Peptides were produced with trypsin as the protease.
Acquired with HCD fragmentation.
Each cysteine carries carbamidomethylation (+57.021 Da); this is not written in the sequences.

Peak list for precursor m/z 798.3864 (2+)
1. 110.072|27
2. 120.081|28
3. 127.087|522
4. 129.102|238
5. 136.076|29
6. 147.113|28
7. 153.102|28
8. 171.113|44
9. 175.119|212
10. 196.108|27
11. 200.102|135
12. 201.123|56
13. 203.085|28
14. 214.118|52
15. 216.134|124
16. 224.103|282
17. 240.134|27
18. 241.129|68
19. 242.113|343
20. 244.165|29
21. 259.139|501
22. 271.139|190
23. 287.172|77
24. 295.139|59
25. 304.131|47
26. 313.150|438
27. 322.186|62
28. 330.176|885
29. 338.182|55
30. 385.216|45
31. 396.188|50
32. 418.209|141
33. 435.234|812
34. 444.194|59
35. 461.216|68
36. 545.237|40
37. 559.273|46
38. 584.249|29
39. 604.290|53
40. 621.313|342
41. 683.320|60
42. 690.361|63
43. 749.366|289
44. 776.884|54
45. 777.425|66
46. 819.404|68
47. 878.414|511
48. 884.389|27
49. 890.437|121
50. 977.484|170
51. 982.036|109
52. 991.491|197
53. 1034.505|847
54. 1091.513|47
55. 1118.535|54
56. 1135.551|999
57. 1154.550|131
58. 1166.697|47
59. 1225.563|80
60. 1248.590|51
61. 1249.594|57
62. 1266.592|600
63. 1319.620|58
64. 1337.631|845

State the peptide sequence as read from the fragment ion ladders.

The 2+ precursor at m/z 798.3864 corresponds to a neutral mass of 1594.758 Da.

We read the y series from the C-terminus, starting from water plus a proton (19.018):
y1 175.119: +156.101 = R
y2 338.182: +163.063 = Y
y3 435.234: +97.052 = P
y4 621.313: +186.079 = W
y5 749.366: +128.053 = Q
y6 878.414: +129.048 = E
y7 977.484: +99.070 = V
y8 1034.505: +57.021 = G
y9 1135.551: +101.046 = T
y10 1266.592: +131.041 = M
y11 1337.631: +71.039 = A
Between the last y ion and the whole peptide (MH+): 258.13 = a gap (residues unknown)

Reading from the N-terminal end, the b series starts at a proton (1.007):
b? 259.139: +258.132 = a gap (residues unknown)
b? 330.176: +71.037 = A
b? 461.216: +131.040 = M

Sequence with mass gaps: [258.132]AMTGVEQWPYR.

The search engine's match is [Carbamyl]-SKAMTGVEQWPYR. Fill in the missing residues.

The gap of 258.132 is [Carbamyl]-SK, calculated 258.133.
The peptide's calculated mass is 1594.756 Da.

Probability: 0.99
Interpreted peaks: [(136.076, "imm. Y"), (175.119, "y1"), (203.085, "int. AM"), (241.129, "b2-H2O"), (242.113, "b2-NH3"), (259.139, "b2"), (304.131, "int. AMT"), (313.150, "b3-NH3"), (330.176, "b3"), (338.182, "y2"), (418.209, "y3-NH3"), (435.234, "y3"), (444.194, "b4-NH3"), (461.216, "b4"), (545.237, "b5-NH3"), (559.273, "y9-H2O++"), (604.290, "y4-NH3"), (621.313, "y4"), (749.366, "y5"), (878.414, "y6"), (977.484, "y7"), (1034.505, "y8"), (1118.535, "y9-NH3"), (1135.551, "y9"), (1248.590, "y10-H2O"), (1249.594, "y10-H2O isotope"), (1266.592, "y10"), (1319.620, "y11-H2O"), (1337.631, "y11")]